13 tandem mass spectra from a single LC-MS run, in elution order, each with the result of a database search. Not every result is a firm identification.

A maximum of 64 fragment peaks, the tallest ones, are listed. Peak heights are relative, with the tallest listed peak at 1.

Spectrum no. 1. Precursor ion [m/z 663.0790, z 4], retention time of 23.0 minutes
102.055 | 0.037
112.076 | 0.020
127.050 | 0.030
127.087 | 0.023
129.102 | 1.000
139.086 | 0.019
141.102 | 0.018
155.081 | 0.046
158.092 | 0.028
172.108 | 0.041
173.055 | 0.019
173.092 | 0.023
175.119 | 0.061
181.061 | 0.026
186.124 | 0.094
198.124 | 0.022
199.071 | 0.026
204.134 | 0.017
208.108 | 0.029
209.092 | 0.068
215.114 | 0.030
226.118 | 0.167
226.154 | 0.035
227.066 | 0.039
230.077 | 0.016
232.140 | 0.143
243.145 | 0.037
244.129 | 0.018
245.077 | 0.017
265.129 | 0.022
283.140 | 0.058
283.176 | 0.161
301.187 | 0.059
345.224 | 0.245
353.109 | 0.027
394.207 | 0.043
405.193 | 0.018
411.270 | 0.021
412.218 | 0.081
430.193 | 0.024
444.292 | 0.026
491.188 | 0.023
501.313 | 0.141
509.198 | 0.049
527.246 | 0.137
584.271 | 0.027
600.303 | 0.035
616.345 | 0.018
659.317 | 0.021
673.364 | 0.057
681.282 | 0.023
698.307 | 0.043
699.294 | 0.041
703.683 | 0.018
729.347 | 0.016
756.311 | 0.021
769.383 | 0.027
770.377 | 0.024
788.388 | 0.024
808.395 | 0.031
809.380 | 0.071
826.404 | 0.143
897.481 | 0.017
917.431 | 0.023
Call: none found

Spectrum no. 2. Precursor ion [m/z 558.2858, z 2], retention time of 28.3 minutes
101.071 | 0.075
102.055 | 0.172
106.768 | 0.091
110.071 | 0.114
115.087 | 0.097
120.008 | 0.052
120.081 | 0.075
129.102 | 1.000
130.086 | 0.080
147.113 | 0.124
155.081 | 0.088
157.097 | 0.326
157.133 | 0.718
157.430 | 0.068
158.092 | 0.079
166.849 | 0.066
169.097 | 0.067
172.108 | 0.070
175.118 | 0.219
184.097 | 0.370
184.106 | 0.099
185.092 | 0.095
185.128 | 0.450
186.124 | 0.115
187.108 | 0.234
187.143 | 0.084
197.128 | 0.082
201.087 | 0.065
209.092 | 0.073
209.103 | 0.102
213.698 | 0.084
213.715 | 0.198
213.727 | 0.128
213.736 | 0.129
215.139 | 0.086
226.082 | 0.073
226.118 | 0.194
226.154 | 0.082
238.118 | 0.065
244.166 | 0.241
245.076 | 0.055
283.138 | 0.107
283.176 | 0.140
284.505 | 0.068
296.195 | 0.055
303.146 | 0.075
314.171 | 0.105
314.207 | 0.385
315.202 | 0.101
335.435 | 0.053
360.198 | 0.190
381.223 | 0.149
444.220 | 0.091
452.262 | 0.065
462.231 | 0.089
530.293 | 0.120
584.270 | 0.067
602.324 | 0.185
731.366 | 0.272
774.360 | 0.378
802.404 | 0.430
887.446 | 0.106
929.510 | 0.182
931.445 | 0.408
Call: ALEAEK[Glutaryl]NAR
Confidence in the match: 90%
Competing matches: none found
Modifications: glutarylation on K6
Error: -4.3 ppm
Annotated peaks:
- imm. E, 102.06
- a2, 157.13
- y1-NH3, 158.09
- y1, 175.12
- b2, 185.13
- b3, 314.17
- y3, 360.20
- b8-H2O(2+), 462.23
- y4, 602.32
- y5, 731.37
- y6, 802.40
- y7, 931.45

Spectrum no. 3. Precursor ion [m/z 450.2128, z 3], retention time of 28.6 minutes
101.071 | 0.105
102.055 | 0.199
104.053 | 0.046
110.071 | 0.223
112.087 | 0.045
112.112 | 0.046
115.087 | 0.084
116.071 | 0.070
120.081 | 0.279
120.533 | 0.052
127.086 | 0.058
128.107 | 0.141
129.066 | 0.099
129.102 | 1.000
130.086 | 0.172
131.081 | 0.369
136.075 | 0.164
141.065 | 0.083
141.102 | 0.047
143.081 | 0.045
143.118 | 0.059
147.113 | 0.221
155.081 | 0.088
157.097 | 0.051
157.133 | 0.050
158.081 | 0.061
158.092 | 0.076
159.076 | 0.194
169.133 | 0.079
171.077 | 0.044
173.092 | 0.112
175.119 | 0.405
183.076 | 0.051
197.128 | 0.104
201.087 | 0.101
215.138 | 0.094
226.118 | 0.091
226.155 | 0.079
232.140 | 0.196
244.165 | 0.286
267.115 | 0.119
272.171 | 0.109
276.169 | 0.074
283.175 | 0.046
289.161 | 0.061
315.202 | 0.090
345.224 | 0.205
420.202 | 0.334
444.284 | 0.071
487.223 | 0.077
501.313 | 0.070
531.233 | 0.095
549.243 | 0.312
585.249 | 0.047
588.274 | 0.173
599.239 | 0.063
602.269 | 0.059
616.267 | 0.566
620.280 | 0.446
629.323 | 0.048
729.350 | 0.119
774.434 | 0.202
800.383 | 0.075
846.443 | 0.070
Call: NTRN[Deamidated]EIAEMNR
Confidence in the match: 50%
Competing matches: N[Deamidated]TRNEIAEMNR (confidence 45%)
Annotated peaks, assuming the first:
- imm. E, 102.06
- imm. M, 104.05
- imm. R-NH3, 112.09
- y1-NH3, 158.09
- y1, 175.12
- y2, 289.16
- y3, 420.20
- b4, 487.22
- y4-H2O, 531.23
- y4, 549.24
- a5, 588.27
- b5-NH3, 599.24
- y5-H2O, 602.27
- b5, 616.27
- y5, 620.28
- b6, 729.35
- b7, 800.38

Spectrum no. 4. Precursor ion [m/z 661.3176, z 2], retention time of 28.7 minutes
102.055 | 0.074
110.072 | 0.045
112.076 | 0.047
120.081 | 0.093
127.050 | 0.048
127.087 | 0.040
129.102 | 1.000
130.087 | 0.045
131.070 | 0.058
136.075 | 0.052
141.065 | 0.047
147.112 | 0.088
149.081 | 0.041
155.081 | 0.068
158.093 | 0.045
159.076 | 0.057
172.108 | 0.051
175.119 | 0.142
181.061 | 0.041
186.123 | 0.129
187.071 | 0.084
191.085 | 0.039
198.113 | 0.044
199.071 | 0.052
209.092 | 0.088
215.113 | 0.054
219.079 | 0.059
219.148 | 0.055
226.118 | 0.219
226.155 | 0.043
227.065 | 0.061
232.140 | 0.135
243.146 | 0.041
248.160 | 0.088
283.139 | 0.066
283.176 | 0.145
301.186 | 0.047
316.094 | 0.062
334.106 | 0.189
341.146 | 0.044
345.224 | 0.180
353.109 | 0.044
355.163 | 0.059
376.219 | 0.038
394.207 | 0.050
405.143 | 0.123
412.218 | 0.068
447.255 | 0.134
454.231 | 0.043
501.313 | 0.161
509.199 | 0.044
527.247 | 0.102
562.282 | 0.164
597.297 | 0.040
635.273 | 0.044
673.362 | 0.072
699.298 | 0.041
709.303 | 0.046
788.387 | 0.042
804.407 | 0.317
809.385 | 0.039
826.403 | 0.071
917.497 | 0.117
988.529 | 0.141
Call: GEM[Oxidation]AIK[Glutaryl]DAQTK
Confidence in the match: 90%
Competing matches: none found
Modifications: oxidation on M3 and glutarylation on K6
Error: -1.9 ppm
Annotated peaks:
- imm. E, 102.06
- y1-H2O, 129.10
- y1-NH3, 130.09
- y1, 147.11
- a2, 159.08
- b2, 187.07
- y2, 248.16
- b3-H2O, 316.09
- b3, 334.11
- b4-CH4SO, 341.15
- y3, 376.22
- b4, 405.14
- y4, 447.26
- b5-CH4SO, 454.23
- y5, 562.28
- y6, 804.41
- y7, 917.50
- y8, 988.53

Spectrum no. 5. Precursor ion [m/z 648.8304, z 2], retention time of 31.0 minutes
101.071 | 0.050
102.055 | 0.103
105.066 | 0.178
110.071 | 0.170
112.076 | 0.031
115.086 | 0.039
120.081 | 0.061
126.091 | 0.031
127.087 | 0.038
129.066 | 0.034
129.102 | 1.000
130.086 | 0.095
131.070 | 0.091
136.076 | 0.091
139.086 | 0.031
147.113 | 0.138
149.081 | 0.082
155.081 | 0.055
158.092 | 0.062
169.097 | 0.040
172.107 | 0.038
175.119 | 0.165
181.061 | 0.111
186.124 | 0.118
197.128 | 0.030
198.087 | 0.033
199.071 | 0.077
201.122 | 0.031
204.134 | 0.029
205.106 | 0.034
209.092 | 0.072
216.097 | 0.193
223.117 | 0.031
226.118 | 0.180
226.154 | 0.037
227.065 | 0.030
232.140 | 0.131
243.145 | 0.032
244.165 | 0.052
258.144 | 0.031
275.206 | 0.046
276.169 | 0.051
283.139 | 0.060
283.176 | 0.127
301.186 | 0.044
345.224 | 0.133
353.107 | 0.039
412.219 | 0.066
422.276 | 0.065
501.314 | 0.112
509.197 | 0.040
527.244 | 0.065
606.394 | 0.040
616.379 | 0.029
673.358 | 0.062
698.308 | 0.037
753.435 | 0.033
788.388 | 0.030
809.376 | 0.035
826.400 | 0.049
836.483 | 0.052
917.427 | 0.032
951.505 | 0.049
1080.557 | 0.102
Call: SQEDTEAIFKK at M+1
Confidence in the match: 99%
Competing matches: none found
Modifications: none
Annotated peaks:
- imm. Q, 101.07
- imm. E, 102.06
- imm. F, 120.08
- y1-H2O, 129.10
- y1-NH3, 130.09
- y1, 147.11
- b2-H2O, 198.09
- b2-NH3, 199.07
- b2, 216.10
- y2, 275.21
- y3, 422.28
- y5, 606.39
- y7, 836.48
- y8, 951.51
- y9, 1080.56

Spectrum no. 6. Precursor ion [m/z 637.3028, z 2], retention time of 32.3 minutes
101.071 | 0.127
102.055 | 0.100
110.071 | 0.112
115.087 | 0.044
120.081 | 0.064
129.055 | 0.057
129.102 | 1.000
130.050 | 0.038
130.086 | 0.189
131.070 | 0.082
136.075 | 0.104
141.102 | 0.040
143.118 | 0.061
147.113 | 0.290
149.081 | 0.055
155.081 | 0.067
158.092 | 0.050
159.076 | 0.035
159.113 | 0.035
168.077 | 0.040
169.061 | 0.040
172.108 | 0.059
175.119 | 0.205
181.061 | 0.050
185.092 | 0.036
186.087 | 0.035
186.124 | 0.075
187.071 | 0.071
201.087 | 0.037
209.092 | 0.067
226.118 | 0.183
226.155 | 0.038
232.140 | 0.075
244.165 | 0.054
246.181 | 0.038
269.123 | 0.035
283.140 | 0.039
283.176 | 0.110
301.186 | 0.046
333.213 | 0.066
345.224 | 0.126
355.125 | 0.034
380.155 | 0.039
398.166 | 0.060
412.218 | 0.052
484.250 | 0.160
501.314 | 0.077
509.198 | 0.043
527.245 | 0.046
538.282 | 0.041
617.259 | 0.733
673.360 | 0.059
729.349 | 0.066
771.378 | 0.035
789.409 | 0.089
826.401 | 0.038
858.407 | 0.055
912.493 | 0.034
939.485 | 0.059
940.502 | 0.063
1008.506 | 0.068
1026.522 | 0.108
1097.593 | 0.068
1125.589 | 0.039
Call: QGTQSTWPPDR at M+1
Confidence in the match: 90%
Competing matches: none found
Modifications: none
Annotated peaks:
- a1, 101.07
- a2, 158.09
- b2-H2O, 168.08
- b2-NH3, 169.06
- y1, 175.12
- b2, 186.09
- b3-H2O, 269.12
- b4-NH3, 398.17
- y4, 484.25
- y6, 771.38
- y7, 858.41

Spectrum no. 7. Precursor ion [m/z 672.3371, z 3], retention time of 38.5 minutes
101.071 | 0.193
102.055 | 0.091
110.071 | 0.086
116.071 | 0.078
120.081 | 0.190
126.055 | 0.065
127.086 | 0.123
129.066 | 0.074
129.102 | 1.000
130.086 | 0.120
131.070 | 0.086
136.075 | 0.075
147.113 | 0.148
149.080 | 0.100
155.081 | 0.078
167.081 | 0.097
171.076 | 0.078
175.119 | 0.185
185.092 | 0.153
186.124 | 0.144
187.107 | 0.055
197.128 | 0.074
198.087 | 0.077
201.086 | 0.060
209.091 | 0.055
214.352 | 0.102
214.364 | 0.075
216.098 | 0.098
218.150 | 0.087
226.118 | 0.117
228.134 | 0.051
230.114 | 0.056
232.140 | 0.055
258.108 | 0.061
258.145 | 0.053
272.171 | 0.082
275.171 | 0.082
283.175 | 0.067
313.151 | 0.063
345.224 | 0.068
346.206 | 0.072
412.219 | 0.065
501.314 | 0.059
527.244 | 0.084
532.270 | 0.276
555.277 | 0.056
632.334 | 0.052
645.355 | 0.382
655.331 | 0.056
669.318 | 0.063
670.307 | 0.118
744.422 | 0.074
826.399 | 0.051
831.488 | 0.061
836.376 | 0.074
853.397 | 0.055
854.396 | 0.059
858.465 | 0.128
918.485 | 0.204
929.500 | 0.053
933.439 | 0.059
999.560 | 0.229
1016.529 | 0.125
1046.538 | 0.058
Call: QSLKDDPSQSANVLGEAQK
Confidence in the match: 99%
Competing matches: none found
Modifications: none
Error: -3.6 ppm
Annotated peaks:
- a1, 101.07
- imm. E, 102.06
- y1-H2O, 129.10
- y1-NH3, 130.09
- y1, 147.11
- b2-H2O, 198.09
- b2, 216.10
- int GEA, 258.11
- y2-NH3, 258.15
- y2, 275.17
- int PSQ, 313.15
- y3, 346.21
- y5, 532.27
- b5-NH3, 555.28
- y6, 645.36
- b6-H2O, 669.32
- b6-NH3, 670.31
- y7, 744.42
- b16-H2O(2+), 826.40
- b8-H2O, 853.40
- b8-H2O+i, 854.40
- y8, 858.47
- y9, 929.50
- y10, 1016.53

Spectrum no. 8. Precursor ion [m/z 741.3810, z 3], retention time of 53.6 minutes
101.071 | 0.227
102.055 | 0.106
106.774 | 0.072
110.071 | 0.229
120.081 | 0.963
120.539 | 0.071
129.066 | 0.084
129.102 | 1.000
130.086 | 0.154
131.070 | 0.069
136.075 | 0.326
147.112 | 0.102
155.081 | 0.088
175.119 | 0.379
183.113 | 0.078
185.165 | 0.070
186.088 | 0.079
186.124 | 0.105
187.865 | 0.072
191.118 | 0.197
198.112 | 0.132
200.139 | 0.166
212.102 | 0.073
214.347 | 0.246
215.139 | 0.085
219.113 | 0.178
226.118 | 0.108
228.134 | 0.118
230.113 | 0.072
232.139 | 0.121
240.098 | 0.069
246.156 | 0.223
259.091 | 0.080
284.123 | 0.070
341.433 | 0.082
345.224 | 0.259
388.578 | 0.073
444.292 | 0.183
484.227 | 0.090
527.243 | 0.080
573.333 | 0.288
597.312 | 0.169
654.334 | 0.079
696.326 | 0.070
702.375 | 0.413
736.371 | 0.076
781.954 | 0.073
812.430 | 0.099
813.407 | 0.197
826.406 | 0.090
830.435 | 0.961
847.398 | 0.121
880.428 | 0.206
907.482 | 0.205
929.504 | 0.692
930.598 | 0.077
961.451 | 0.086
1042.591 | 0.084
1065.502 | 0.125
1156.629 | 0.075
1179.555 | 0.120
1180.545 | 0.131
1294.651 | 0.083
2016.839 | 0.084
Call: FAGAHLGPEGQNLVQEEVVAR at M+1
Confidence in the match: 90%
Competing matches: none found
Modifications: none
Annotated peaks:
- imm. Q, 101.07
- imm. E, 102.06
- imm. H, 110.07
- imm. F, 120.08
- int AG, 129.07
- int GP, 155.08
- y1, 175.12
- int GQ, 186.09
- a2, 191.12
- int NL-CO, 200.14
- b2, 219.11
- int NL, 228.13
- y2, 246.16
- int EE, 259.09
- int GPE, 284.12
- y3, 345.22
- y4, 444.29
- b5, 484.23
- y5, 573.33
- b6, 597.31
- b7, 654.33
- y6, 702.38
- y7-H2O, 812.43
- y7-NH3, 813.41
- y7, 830.44
- b9, 880.43
- y8, 929.50
- y9, 1042.59
- b11, 1065.50
- y10, 1156.63
- b12, 1179.56

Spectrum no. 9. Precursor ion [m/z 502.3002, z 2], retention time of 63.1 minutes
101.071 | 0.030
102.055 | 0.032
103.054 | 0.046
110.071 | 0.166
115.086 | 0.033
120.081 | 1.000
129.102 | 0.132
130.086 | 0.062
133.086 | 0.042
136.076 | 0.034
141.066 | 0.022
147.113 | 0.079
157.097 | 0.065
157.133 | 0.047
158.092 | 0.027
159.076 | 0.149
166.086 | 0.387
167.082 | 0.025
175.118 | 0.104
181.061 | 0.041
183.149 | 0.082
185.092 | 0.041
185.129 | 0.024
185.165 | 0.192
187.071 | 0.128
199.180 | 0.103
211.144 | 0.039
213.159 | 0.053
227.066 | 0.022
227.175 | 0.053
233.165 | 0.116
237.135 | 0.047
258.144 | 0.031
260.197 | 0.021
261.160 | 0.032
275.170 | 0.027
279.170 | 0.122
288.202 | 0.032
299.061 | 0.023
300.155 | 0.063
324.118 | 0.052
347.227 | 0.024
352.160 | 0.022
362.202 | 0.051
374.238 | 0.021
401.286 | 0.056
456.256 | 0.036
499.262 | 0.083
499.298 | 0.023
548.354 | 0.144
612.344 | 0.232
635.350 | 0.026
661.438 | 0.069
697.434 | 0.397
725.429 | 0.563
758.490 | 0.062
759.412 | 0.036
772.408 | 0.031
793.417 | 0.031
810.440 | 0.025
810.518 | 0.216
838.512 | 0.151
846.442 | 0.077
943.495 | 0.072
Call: LRGEVGLLF
Confidence in the match: 95%
Competing matches: none found
Modifications: none
Error: -0.4 ppm
Annotated peaks:
- imm. E, 102.06
- imm. F, 120.08
- int VG-CO, 129.10
- int VG, 157.10
- int GE-CO, 159.08
- y1, 166.09
- int GE, 187.07
- int LL-CO, 199.18
- int LL, 227.18
- y2-H2O, 261.16
- y2, 279.17
- b4, 456.26
- b6, 612.34
- a7, 697.43
- b7, 725.43
- a8, 810.52
- b8, 838.51

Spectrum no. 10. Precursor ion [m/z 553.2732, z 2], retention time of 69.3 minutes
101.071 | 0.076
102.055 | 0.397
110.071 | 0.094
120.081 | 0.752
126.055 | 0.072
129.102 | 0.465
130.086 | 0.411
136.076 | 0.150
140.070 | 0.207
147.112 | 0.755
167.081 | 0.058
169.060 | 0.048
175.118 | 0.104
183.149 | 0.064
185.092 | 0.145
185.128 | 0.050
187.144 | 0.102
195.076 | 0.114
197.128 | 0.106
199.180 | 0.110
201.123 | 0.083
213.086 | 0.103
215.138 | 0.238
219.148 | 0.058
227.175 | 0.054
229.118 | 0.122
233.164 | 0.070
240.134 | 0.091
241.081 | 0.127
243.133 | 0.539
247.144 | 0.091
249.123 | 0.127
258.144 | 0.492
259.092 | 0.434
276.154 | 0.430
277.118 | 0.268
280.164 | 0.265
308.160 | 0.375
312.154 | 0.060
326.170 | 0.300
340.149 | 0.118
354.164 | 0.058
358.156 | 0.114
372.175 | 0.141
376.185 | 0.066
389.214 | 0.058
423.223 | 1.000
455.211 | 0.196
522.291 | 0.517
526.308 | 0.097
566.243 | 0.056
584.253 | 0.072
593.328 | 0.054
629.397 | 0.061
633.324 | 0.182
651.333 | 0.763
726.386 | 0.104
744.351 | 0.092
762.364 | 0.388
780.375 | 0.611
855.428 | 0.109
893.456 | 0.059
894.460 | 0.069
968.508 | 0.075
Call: ET[Dehydrated]LEEVFEK
Confidence in the match: 65%
Competing matches: E[Dehydrated]TLEEVFEK (confidence 25%)
Annotated peaks, assuming the first:
- a1, 102.06
- imm. F, 120.08
- y1-H2O, 129.10
- y1-NH3, 130.09
- y1, 147.11
- a2, 185.09
- b2-H2O, 195.08
- int T[Dehydrated]L, 197.13
- int EV-CO, 201.12
- b2, 213.09
- int LE-CO, 215.14
- int VF-CO, 219.15
- int EV, 229.12
- int EE-H2O, 241.08
- int LE, 243.13
- int VF, 247.14
- int FE-CO, 249.12
- y2-H2O, 258.14
- int EE, 259.09
- y2, 276.15
- int FE, 277.12
- b3-H2O, 308.16
- b3, 326.17
- int LEE-H2O, 354.16
- int LEE, 372.18
- int EVF, 376.19
- y3, 423.22
- b4, 455.21
- y4, 522.29
- b5-H2O, 566.24
- b5, 584.25
- y5-H2O, 633.32
- y5, 651.33
- y6-H2O, 762.36
- y6, 780.38
- y7, 893.46

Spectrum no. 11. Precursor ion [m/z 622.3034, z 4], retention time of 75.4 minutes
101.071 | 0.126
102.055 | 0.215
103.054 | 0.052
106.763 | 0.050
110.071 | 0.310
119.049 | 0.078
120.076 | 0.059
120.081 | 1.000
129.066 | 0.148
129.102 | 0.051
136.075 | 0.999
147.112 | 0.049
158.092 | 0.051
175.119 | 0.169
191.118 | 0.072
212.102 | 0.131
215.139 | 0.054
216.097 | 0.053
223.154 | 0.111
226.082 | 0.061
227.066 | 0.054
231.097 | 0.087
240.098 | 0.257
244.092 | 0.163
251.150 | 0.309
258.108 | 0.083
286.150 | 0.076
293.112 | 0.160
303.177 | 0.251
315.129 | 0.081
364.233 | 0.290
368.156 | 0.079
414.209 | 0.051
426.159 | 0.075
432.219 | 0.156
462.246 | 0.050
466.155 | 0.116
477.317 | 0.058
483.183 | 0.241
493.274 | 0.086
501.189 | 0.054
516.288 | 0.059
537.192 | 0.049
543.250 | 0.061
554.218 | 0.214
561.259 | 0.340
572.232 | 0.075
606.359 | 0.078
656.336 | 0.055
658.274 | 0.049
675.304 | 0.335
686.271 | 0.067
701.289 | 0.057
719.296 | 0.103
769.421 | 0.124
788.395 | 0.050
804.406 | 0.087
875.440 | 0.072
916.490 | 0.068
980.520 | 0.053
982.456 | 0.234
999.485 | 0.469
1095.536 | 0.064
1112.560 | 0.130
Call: EQQN[Deamidated]AFYEILHLPNLNEEQR
Confidence in the match: 95%
Competing matches: none found
Modifications: deamidation on N4
Error: -1.2 ppm
Annotated peaks:
- imm. Q, 101.07
- a1, 102.06
- imm. H, 110.07
- imm. F, 120.08
- imm. Y, 136.08
- y1-NH3, 158.09
- y1, 175.12
- int PN, 212.10
- int QN[Deamidated]-CO, 216.10
- int LH-CO, 223.15
- b2-H2O, 240.10
- int QN[Deamidated], 244.09
- int LH, 251.15
- b2, 258.11
- y2-NH3, 286.15
- int YE, 293.11
- y2, 303.18
- int QN[Deamidated]A, 315.13
- int ILH, 364.23
- b3-H2O, 368.16
- y3-H2O, 414.21
- y3, 432.22
- int HLPN, 462.25
- int ILHL, 477.32
- b4-H2O, 483.18
- int EILH, 493.27
- b4, 501.19
- y4-H2O, 543.25
- b5-H2O, 554.22
- y4, 561.26
- b5, 572.23
- y5-NH3, 658.27
- y5, 675.30
- b6-H2O, 701.29
- b6, 719.30
- y6, 788.40
- y14-H2O(2+), 875.44
- y8-NH3, 982.46
- y8, 999.49
- y9-NH3, 1095.54
- y9, 1112.56

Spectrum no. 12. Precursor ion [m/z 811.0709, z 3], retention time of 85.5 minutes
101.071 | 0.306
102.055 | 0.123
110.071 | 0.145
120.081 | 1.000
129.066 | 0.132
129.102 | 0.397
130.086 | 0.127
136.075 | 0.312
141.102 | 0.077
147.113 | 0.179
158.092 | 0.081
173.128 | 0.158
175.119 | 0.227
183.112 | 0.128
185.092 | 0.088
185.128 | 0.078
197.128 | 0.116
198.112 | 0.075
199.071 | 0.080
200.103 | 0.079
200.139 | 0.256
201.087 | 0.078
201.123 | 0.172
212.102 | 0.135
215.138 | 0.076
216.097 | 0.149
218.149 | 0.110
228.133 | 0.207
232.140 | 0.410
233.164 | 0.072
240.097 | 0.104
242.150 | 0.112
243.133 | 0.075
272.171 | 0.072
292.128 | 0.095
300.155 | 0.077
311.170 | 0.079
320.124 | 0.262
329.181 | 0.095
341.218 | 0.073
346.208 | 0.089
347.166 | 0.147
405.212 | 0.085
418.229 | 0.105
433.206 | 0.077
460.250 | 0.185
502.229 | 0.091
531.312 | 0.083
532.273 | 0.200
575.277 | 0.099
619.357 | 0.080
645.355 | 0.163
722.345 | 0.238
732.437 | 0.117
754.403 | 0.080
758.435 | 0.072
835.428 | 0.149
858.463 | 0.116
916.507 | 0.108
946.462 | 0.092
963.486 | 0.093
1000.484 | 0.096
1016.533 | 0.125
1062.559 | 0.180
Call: QDGQLLVAGSEDGVVQLFDIN[Deamidated]GR
Confidence in the match: 90%
Competing matches: none found
Modifications: deamidation on N21
Error: -4.9 ppm
Annotated peaks:
- a1, 101.07
- imm. E, 102.06
- imm. F, 120.08
- y1-NH3, 158.09
- y1, 175.12
- a2, 216.10
- int VAG, 228.13
- y2, 232.14
- int VQL, 341.22
- y3, 347.17
- y4, 460.25
- y5, 575.28
- y6, 722.35
- b7, 754.40
- y7, 835.43
- y8-NH3, 946.46
- y8, 963.49
- y9, 1062.56

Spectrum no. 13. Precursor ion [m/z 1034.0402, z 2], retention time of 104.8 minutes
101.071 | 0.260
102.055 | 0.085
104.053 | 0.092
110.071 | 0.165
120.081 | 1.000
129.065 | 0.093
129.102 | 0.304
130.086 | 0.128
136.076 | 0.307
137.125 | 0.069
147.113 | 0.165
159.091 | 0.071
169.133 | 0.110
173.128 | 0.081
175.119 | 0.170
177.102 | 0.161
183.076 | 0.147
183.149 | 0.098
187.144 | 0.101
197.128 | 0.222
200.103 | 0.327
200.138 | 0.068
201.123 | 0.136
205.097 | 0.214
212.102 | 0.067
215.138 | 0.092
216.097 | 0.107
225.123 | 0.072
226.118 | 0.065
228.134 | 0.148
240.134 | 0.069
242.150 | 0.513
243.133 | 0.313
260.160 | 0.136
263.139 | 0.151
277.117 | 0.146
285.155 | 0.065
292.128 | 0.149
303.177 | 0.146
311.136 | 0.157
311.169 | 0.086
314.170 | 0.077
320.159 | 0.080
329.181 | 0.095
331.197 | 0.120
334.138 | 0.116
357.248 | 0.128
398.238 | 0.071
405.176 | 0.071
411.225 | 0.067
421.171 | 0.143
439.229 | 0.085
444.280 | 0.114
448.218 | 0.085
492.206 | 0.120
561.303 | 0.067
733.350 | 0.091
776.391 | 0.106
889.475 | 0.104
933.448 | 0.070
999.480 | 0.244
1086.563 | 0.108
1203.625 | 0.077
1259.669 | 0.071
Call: YGVQLSQIQSVISGFEAQL
Confidence in the match: 90%
Competing matches: none found
Modifications: none
Error: -1.2 ppm
Annotated peaks:
- imm. Q, 101.07
- imm. E, 102.06
- imm. F, 120.08
- imm. Y, 136.08
- y2-H2O, 242.15
- y2-NH3, 243.13
- y2, 260.16
- int GVQ, 285.16
- int SGF, 292.13
- int QLS-H2O, 311.17
- y3-NH3, 314.17
- b3, 320.16
- int QLS, 329.18
- y3, 331.20
- int GFE, 334.14
- int GVQL, 398.24
- int GFEA, 405.18
- int SGFE, 421.17
- b4, 448.22
- b5, 561.30
- y7-H2O, 733.35
- b7, 776.39
- b8, 889.48
- b10-H2O, 1086.56
- b11, 1203.63

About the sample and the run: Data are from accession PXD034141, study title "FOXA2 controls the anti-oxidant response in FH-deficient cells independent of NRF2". Material from Mus musculus was analysed. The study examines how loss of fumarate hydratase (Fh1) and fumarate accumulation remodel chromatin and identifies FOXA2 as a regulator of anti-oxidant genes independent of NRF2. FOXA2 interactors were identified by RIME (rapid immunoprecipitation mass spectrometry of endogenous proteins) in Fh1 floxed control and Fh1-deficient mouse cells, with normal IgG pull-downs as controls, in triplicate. Experimental condition: strain: Fh1-/- clone 1 cell line; material: cells; genotype: Fh1 knockout; time: 48 hours culture; extract: RIME immunoprecipitation, on-bead tryptic digest. Proteins were subjected to digestion with trypsin. The instrument was Q Exactive HF, and the fragmentation method was HCD.